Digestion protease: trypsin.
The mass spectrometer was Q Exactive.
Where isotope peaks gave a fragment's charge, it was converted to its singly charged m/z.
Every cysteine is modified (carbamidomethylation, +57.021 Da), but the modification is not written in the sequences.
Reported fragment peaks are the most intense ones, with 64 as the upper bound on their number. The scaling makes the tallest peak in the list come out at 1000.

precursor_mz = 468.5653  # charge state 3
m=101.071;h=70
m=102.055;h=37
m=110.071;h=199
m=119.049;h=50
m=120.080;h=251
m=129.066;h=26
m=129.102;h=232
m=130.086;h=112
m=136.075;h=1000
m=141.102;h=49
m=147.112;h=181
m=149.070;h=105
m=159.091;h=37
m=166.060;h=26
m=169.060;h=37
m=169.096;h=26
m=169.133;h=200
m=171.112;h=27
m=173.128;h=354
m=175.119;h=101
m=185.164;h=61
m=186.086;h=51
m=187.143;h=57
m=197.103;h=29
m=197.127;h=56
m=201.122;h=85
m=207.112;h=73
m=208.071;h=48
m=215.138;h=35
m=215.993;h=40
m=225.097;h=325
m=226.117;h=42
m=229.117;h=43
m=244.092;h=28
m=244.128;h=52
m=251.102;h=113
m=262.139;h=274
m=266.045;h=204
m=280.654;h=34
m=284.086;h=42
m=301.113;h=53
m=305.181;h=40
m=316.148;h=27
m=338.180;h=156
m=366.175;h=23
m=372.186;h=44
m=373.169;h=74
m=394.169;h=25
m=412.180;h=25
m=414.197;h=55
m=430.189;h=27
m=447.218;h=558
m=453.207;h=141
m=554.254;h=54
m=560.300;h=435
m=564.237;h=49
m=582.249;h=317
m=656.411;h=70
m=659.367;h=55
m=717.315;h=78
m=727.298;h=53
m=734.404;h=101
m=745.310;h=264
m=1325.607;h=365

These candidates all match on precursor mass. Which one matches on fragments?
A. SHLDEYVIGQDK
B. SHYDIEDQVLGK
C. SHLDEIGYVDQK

A fits best.

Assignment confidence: high, 99%
Assignments:
136.075 imm(Y)
447.218 y4
560.300 y5
225.097 b2
582.249 b5
262.139 y2
745.310 b6
129.102 y1-H2O
110.071 imm(H)
147.112 y1
338.180 b3
453.207 b4
130.086 y1-NH3
201.122 int. LD-CO
717.315 a6
373.169 y3-NH3
101.071 imm(Q)
659.367 y6
414.197 int. IGQD
554.254 a5
727.298 b6-H2O
301.113 int. GQD
244.128 y2-H2O
186.086 int. GQ
564.237 b5-H2O
372.186 y3-H2O
229.117 int. LD
102.055 imm(E)
280.654 y5++
197.103 a2
244.092 int. QD
430.189 y4-NH3
171.112 int. IG
366.175 int. HLD